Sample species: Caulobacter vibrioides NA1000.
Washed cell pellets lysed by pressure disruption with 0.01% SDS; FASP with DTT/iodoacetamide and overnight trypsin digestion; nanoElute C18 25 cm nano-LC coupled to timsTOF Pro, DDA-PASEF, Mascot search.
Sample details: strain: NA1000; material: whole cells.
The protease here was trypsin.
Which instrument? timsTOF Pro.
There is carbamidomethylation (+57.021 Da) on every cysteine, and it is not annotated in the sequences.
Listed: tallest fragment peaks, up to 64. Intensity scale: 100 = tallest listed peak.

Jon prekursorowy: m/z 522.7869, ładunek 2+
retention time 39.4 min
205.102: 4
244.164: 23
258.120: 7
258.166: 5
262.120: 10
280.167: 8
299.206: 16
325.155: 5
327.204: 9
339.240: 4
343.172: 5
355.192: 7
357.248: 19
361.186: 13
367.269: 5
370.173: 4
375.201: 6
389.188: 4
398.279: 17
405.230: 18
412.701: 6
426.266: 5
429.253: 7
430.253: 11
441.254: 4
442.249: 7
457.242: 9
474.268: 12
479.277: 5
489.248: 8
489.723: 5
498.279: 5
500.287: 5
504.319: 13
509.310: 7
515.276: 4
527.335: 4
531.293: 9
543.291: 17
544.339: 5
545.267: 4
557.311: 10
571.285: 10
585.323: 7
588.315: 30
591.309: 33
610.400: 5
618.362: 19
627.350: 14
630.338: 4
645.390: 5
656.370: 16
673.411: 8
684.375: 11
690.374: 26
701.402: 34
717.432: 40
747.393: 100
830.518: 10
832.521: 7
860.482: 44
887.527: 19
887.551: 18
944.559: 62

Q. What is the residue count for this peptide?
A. 9 residues in total.

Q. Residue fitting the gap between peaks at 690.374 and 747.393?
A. The residue matching the gap of 57.019 is glycine (G), residue mass 57.021.

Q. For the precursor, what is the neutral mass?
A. Applying (m/z − 1.00728) × 2 yields 1043.559 Da.

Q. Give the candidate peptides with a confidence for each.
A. SPLGVWVMR (99%)

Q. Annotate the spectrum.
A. y3 +VMR (405.230), y4 +W (591.309), y5 +V (690.374), y6 +G (747.393), y7 +L (860.482), y8^2 +P (479.277), b4 (355.192), b3-H2O (280.167)
Probable second peptide in the scan: VGGLVNFIPK, charge 2, m/z 522.32; its peaks: y2 (244.164), b4 (327.204), y3 (357.248), y4 (504.319), y5 (618.362), y6 (717.432), y7 (830.518), y9 (944.559)